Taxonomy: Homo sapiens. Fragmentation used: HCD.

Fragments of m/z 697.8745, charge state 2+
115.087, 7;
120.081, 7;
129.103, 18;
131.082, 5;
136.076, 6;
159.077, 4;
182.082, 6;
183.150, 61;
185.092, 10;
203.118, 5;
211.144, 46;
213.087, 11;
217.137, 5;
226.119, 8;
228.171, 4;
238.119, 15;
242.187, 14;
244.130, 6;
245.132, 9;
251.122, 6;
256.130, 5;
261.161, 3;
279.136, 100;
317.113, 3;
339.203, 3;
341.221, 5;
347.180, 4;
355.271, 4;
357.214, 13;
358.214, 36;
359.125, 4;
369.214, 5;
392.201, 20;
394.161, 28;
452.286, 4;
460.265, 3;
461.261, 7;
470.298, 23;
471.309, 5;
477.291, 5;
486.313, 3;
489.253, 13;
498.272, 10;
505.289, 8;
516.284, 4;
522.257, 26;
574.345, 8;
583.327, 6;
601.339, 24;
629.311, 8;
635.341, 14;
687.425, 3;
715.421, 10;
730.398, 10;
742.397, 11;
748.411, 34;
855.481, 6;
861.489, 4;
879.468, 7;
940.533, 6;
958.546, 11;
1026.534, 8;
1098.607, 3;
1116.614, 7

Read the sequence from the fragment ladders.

Converting the precursor at m/z 697.8745 (2+) to neutral mass gives 1393.734 Da.

Reading from the C-terminal end, the y series starts at water plus a proton (19.018):
y1 182.082: +163.064 = Y
y2 279.136: +97.054 = P
y3 394.161: +115.025 = D
y4 522.257: +128.096 = K
y5 635.341: +113.084 = L/I
y7 879.468: +244.127 = a gap that fits F + P, or L/I + M (order open)
y8 1026.534: +147.066 = F
From the final y ion to the full peptide (MH+): 368.21 = an unread stretch

b series, reading in from the N-terminus, initial value a proton (1.007):
b2 159.077: +158.070 = a gap that fits A + S, or G + T (order open)
b3 256.130: +97.053 = P
b4 369.214: +113.084 = L/I
b5 516.284: +147.070 = F
b ion 1116.614: +600.330 = an unread stretch
MH+ - H2O - last b ion: 260.12 = a gap that fits L/I + M(+15.99), or P + Y (order open)

That gives [158.070 Da]PLF[244.127 Da]LKDPY; these steps do not settle the rest. L stands for leucine or isoleucine, which have the same mass.

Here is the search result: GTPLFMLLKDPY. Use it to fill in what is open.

GT weighs 158.069, for the gap of 158.070.
ML weighs 244.125, for the gap of 244.127.
The peptide's calculated mass is 1393.732 Da.

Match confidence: 0.99
Assigned peaks: y1 182.082 | y2 279.136 | y3 394.161 | y4 522.257 | y5 635.341 | y7 879.468 | y8 1026.534 | b2 159.077 | b3 256.130 | b4 369.214 | b5 516.284 | b10 1116.614 | b3-H2O 238.119 | b5-H2O 498.272 | b6-H2O 629.311 | b7-H2O 742.397 | b8-H2O 855.481 | b10-H2O 1098.607 | a2 131.082 | a4 341.221 | PL-CO internal 183.150 | DP-CO internal 185.092 | PL internal 211.144 | DP internal 213.087 | ML-CO internal 217.137 | LK internal 242.187 | KD internal 244.130 | ML internal 245.132 | LF internal 261.161 | LLK internal 355.271 | LKD internal 357.214 | PLF internal 358.214 | LFM internal 392.201 | LLKD internal 470.298 | MLLK internal 486.313 | PLFM internal 489.253 | LFML internal 505.289 | PLFMLL internal 715.421 | imm(F) 120.081 | imm(Y) 136.076